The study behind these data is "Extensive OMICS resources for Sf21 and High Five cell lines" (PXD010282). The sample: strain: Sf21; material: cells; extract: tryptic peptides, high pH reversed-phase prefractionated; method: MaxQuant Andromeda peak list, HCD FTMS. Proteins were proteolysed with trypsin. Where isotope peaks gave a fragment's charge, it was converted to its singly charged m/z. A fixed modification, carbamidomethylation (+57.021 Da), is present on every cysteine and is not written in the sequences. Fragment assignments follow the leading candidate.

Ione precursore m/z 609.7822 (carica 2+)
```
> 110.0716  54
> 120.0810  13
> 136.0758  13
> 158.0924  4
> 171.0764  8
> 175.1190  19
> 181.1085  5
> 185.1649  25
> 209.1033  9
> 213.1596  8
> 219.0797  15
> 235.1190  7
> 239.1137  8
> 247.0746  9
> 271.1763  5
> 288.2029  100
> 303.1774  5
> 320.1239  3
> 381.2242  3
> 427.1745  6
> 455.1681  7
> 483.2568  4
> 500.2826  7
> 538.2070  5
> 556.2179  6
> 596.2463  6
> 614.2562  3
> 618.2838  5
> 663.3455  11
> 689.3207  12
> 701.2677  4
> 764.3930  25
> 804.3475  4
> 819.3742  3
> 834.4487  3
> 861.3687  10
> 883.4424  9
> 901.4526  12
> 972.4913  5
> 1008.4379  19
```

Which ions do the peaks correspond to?
  110.0716 imm. H
  136.0758 imm. Y
  158.0924 y1-NH3
  175.1190 y1
  181.1085 int AH-CO
  209.1033 int AH
  219.0797 a2
  239.1137 int HT
  247.0746 b2
  271.1763 y2-NH3
  288.2029 y2
  427.1745 a4
  455.1681 b4
  483.2568 y4-NH3
  500.2826 y4
  538.2070 b5-H2O
  556.2179 b5
  663.3455 y5
  701.2677 b6-H2O
  764.3930 y6
  883.4424 y7-H2O
  901.4526 y7
  972.4913 y8

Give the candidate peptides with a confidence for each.
DMAHTYPDLR
ID confidence: near certain, 99%